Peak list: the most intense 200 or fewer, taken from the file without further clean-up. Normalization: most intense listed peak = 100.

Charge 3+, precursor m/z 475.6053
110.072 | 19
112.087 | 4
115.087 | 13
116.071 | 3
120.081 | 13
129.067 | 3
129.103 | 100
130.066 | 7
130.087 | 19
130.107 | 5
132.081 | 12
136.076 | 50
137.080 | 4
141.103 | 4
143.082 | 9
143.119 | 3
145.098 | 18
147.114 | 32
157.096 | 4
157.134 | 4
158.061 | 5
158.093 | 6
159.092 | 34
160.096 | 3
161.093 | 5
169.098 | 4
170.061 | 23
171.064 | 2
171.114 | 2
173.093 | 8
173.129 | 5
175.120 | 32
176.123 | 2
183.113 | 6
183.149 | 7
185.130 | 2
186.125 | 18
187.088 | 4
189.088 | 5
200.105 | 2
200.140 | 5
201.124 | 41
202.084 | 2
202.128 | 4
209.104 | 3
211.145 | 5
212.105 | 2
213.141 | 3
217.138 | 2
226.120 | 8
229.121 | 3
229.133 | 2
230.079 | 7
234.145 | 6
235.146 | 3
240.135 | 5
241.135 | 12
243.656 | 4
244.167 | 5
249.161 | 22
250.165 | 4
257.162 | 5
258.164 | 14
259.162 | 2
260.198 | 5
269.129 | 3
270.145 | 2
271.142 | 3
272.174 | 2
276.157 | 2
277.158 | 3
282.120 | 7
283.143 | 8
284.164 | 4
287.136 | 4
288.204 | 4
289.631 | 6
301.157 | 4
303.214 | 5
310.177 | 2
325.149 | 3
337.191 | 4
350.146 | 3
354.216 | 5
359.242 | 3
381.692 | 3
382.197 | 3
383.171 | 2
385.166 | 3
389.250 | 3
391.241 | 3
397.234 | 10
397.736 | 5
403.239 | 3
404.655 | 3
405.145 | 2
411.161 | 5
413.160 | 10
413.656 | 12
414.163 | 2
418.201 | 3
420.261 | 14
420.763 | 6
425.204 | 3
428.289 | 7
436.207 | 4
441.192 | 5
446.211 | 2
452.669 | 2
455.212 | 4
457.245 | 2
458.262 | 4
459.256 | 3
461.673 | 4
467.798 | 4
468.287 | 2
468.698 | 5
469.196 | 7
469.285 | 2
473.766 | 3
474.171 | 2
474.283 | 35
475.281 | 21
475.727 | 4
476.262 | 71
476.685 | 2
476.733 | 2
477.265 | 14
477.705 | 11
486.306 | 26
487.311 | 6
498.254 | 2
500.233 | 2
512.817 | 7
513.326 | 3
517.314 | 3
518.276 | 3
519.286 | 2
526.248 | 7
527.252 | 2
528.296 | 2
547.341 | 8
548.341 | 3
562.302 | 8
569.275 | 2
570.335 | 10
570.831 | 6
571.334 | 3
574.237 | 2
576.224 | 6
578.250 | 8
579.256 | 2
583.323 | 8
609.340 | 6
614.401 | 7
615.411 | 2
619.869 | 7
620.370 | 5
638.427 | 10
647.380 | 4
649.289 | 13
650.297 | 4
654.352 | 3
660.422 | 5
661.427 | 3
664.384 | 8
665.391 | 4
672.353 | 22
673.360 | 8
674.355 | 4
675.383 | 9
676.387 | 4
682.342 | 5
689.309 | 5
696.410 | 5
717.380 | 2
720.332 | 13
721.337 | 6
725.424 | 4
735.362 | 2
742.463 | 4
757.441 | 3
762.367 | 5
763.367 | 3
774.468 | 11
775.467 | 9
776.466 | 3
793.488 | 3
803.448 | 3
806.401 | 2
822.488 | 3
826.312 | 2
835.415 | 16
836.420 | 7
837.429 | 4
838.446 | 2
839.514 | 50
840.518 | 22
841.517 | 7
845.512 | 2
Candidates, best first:
1. WVDGKPQKPTIR 0.99
Formula: C65H105N19O17
Intensity explained: 21%
Bond coverage: 10 of 11
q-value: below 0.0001
Measured neutral mass: 1423.794 Da
Order not shown by the fragments: G4-K5
Ions assigned:
R-17 immonium	112.09
y1-17	158.09
W immonium	159.09
W immonium isotope	160.10
y1	175.12
y1 isotope	176.12
y3-18^2	186.13
y4-17^2	235.15
y4^2	243.66
a2	258.16
y2	288.20
int KPQ	354.22
b3-18	383.17
y3	389.25
y7^2	420.26
y7^2 isotope	420.76
y4-18	468.29
y4-17	469.29
y4	486.31
y4 isotope	487.31
y9^2	512.82
b5-17	569.28
y10^2	570.34
y10^2 isotope	570.83
y10^2 2nd isotope	571.33
y5	614.40
y11^2	619.87
y11^2 isotope	620.37
y6-17	725.42
y6	742.46
y7-17	822.49
y7	839.51
y7 isotope	840.52
y7 2nd isotope	841.52
Further peaks fit a co-eluting peptide: LYGSHMIK (2+, m/z 474.75): y1 147.11, y2 260.20, b2 277.16, y3 391.24, y4 528.30, y6 672.35, b6 689.31, y7 835.42

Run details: Proteins were cut into peptides with trypsin. Peptides were fragmented with HCD.